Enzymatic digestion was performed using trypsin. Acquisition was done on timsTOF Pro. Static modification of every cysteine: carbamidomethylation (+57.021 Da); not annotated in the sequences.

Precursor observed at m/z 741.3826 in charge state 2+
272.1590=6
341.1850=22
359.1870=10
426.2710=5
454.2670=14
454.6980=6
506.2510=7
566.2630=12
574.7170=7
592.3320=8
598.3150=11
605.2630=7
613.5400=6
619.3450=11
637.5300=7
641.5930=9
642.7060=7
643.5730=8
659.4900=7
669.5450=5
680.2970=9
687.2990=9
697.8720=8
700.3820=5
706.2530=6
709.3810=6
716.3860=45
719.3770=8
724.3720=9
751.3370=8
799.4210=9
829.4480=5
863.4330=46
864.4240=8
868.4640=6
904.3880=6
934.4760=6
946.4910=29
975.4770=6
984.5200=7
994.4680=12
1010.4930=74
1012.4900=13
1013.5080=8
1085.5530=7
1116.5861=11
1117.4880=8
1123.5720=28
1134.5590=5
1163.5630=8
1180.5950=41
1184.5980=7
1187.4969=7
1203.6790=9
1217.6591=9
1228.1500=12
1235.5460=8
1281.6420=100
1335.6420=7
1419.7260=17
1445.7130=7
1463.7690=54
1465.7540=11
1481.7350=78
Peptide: SLTGLFM[+15.9949]NDQVLK (confidence 99%)
Calculated mass: 1480.7596 Da
Share of listed intensity explained: 48%
Observed mass: 1480.751 Da
Peaks accounted for: int. LTG at 272.1590; b4-H2O at 341.1850; b4 at 359.1870; b5-H2O at 454.2670; b6 at 619.3450; y12^2+ at 697.8720; precursor-CH4SO^2+ at 709.3810; y6 at 716.3860; y7-CH4SO at 799.4210; y7 at 863.4330; y8-CH4SO at 946.4910; y8 at 1010.4930; y9 at 1123.5720; y10-NH3 at 1163.5630; y10 at 1180.5950; y11 at 1281.6420; b12 at 1335.6420